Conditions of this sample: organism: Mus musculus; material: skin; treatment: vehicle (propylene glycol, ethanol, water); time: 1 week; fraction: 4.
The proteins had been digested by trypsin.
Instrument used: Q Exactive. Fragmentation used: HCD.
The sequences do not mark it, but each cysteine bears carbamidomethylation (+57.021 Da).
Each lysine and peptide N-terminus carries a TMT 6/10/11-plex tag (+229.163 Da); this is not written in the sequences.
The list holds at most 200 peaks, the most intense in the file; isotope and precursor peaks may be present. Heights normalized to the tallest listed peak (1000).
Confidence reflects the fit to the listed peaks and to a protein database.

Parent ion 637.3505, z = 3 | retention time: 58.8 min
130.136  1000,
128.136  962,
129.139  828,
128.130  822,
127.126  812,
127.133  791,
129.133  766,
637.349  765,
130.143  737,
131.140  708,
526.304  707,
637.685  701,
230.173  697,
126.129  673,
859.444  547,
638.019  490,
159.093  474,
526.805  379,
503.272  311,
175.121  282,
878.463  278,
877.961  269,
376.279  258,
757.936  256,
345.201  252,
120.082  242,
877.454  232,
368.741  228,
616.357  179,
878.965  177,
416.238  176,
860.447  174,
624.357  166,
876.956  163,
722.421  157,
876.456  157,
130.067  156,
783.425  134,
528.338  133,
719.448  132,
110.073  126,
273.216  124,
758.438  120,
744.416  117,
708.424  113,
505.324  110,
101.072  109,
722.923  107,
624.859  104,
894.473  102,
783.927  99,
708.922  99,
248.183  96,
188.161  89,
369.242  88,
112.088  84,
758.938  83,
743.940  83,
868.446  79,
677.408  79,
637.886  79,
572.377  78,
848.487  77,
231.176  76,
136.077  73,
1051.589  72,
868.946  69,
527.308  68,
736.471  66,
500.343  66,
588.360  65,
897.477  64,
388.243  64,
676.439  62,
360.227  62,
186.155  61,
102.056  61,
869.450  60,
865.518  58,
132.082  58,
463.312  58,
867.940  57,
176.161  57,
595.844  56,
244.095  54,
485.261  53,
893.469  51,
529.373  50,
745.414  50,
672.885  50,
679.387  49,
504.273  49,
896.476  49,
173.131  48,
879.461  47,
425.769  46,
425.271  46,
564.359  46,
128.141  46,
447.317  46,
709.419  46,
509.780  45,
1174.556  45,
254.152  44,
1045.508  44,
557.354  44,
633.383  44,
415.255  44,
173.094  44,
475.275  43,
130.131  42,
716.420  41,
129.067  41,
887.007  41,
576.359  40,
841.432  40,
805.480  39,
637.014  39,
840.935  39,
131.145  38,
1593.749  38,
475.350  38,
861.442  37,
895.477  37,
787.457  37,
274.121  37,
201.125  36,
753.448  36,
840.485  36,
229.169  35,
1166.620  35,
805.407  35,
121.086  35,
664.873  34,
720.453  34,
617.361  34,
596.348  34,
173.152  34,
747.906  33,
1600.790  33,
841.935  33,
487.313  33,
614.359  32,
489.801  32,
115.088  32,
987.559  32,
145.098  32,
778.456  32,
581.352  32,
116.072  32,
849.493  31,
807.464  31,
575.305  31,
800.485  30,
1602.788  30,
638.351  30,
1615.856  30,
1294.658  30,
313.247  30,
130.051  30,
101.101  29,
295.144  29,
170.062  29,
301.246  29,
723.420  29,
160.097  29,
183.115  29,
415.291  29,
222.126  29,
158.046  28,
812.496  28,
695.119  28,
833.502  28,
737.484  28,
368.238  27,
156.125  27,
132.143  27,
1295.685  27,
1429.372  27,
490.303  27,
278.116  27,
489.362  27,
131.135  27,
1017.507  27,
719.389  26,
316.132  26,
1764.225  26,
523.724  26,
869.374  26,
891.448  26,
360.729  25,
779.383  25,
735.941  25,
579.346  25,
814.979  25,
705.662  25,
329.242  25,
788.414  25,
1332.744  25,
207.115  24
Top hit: DASLQDWEFGKR 99%
Monoisotopic mass: 1909.0100 Da
Precursor error: +10.3 ppm
Explained intensity: 69%
Bond coverage: 9 of 11
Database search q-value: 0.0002
Protein match: 182 kDa tankyrase-1-binding protein (Tnks1bp1, P58871)
Protein positions: 874-885
Precursor neutral mass: 1909.030 Da
Fragment annotation: 175.121 y1 | 736.471 y4 | 368.741 y4^2 | 865.518 y5 | 1051.589 y6 | 526.304 y6^2 | 1166.620 y7 | 747.906 y10^2 | 783.425 y11^2 | 345.201 b1 | 416.238 b2 | 503.272 b3 | 616.357 b4 | 744.416 b5 | 859.444 b6 | 572.377 y3-17 | 719.448 y4-17 | 360.227 y4-17^2 | 848.487 y5-17 | 575.305 y7-17^2 | 485.261 b3-18 | 388.243 a2 | 475.275 a3 | 588.360 a4 | 716.420 a5 | 637.349 prec^3 | 173.131 internal SL-28 | 183.115 internal SL-18 | 201.125 internal SL | 244.095 internal QD | 316.132 internal WE | 415.291 internal GK | 101.072 immonium Q | 102.056 immonium E | 112.088 immonium R-17 | 120.082 immonium F | 159.093 immonium W | 230.173 tag ion | 126.129 reporter | 127.126 reporter | 127.133 reporter | 128.130 reporter | 128.136 reporter | 128.141 reporter | 129.133 reporter | 129.139 reporter | 130.131 reporter | 130.136 reporter | 130.143 reporter | 131.135 reporter | 131.140 reporter | 131.145 reporter | 121.086 immonium F 13C | 132.143 reporter 13C | 160.097 immonium W 13C | 231.176 tag ion 13C | 360.729 y4-17^2 13C | 369.242 y4^2 13C | 504.273 b3 13C | 526.805 y6^2 13C | 527.308 y6^2 13C2 | 617.361 b4 13C | 637.685 prec^3 13C | 638.019 prec^3 13C2 | 638.351 prec^3 13C3 | 720.453 y4-17 13C | 745.414 b5 13C | 783.927 y11^2 13C | 849.493 y5-17 13C | 860.447 b6 13C